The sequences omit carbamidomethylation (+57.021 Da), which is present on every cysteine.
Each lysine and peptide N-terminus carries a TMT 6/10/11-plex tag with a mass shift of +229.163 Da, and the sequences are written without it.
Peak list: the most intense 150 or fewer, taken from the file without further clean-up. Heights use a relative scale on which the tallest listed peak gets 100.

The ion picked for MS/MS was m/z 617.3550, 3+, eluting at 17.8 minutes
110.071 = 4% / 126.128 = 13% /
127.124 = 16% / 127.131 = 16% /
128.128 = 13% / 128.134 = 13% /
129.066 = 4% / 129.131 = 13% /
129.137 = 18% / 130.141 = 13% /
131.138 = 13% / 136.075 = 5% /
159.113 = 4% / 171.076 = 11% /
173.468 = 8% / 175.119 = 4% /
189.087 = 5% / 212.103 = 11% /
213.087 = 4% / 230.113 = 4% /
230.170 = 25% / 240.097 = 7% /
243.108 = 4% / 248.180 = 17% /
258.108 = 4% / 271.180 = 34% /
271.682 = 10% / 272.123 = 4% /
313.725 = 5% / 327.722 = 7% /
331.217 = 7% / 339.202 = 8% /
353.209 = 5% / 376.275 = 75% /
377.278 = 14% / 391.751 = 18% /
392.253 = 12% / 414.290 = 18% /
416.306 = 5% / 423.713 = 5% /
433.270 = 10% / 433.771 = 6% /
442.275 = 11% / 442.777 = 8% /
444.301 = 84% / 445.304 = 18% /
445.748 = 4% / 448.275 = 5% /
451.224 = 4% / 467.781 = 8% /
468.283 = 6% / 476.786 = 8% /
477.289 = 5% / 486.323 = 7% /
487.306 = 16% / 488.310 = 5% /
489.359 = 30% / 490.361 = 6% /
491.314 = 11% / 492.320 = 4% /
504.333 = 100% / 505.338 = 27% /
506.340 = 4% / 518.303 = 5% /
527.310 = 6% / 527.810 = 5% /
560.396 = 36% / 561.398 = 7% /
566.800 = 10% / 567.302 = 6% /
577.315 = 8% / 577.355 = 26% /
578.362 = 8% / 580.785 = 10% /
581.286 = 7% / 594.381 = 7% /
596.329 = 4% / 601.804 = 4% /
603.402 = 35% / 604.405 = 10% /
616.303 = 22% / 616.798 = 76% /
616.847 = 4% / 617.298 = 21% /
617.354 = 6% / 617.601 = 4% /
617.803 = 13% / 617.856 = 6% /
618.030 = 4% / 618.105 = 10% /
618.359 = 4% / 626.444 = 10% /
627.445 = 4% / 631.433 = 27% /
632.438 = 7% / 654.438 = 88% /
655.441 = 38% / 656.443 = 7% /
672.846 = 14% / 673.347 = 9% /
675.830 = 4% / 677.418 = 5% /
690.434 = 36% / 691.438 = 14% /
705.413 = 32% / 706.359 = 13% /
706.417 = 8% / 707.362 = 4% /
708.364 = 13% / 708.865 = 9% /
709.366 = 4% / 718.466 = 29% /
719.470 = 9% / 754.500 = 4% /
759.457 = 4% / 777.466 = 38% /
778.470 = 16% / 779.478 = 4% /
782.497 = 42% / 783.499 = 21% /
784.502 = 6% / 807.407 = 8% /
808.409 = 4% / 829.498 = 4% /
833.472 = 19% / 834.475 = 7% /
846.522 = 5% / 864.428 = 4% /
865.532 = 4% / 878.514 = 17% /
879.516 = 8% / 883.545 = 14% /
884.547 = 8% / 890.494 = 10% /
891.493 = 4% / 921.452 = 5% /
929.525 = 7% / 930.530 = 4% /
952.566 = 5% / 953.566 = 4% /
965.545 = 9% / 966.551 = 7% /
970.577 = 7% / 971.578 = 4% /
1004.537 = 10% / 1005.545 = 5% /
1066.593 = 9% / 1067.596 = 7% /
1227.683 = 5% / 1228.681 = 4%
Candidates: {"LAYQQGNQSAALK": "99%"}
PTMs: only the fixed ones; Calculated mass: 1849.0463 Da; Intensity explained: 30%; Bonds covered: 11 of 12; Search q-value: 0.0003; Source protein: Acyltransferase 3 domain-containing protein (CTHT_0021810, G0S3M7); Taxon: Chaetomium thermophilum; Precursor neutral mass: 1849.043 Da; Stretches of unproven order: L1-A2
Peaks accounted for:
- tag reporter, 126.128
- tag reporter, 127.124
- tag reporter, 127.131
- tag reporter, 128.128
- tag reporter, 128.134
- tag reporter, 129.131
- tag reporter, 129.137
- tag reporter, 130.141
- tag reporter, 131.138
- imm(Y), 136.075
- int SAA-H2O, 212.103
- int SAA, 230.113
- whole tag, 230.170
- y1, 376.275
- y1 iso1, 377.278
- b2, 414.290
- y2, 489.359
- y2 iso1, 490.361
- y3, 560.396
- y3 iso1, 561.398
- b3, 577.355
- b3 iso1, 578.362
- precursor(3+), 617.354
- y4, 631.433
- y4 iso1, 632.438
- a4, 677.418
- b4, 705.413
- b4 iso1, 706.417
- y5, 718.466
- y5 iso1, 719.470
- y6-NH3, 829.498
- b5, 833.472
- b5 iso1, 834.475
- y6, 846.522
- b6, 890.494
- b6 iso1, 891.493
- b7, 1004.537
- b7 iso1, 1005.545
Further peaks fit a co-eluting peptide: TIPIQTSTSSVQK (3+, m/z 616.70): b2 444.301, y2 504.333, y3 603.402, b4 654.438, y4 690.434, y5 777.466, b5 782.497, y6 878.514, b6 883.545, y7 965.545, b7 970.577, y8 1066.593

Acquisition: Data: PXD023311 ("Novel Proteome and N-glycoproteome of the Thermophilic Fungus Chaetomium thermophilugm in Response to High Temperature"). The sample originates from Thermochaetoides thermophila. Recorded for this sample: strain: CGMCC 3.17990; material: mycelium; medium: CCM medium; time: 3 days growth; temperature: 30, 50 and 55 °C mixed in one TMT set; fraction: 1. The sample was digested using trypsin. MS2 spectra: HCD, acquired on Q Exactive Plus.